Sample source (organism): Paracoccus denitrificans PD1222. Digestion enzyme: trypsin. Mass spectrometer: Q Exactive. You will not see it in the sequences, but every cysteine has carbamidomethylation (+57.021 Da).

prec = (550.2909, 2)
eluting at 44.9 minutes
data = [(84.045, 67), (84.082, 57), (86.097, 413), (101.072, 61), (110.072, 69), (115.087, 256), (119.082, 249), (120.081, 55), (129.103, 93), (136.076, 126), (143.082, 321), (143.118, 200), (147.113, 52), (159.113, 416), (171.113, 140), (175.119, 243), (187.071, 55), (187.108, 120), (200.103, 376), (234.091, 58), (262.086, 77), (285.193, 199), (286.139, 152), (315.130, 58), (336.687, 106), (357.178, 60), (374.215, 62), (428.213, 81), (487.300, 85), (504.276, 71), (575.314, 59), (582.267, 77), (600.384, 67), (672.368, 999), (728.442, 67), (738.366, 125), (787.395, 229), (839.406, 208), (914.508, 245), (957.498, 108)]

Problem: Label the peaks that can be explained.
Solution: y1 +R (175.119), y4 +SLE (504.276), y5 +A (575.314), y6 +P (672.368), y6++ (336.687), y7 +D (787.395), y9 +GL (957.498), b2 +AA (143.082), b3 +G (200.103), b5 +LD (428.213), a2 (115.087), int(GL-CO) (143.118), int(GL) (171.113), int(GLD) (286.139), int(AGLD) (357.178), imm E-H2O (84.045), imm L/I (86.097)

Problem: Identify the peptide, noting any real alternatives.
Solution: AAGLDPASLER
ID confidence: almost certain
Could also be: none
Further peaks fit a co-eluting peptide: SVGEQLLQAR/2 at m/z 550.81, with b2 (187.108), y3 (374.215), y4 (487.300), y5 (600.384), y6 (728.442), y8 (914.508)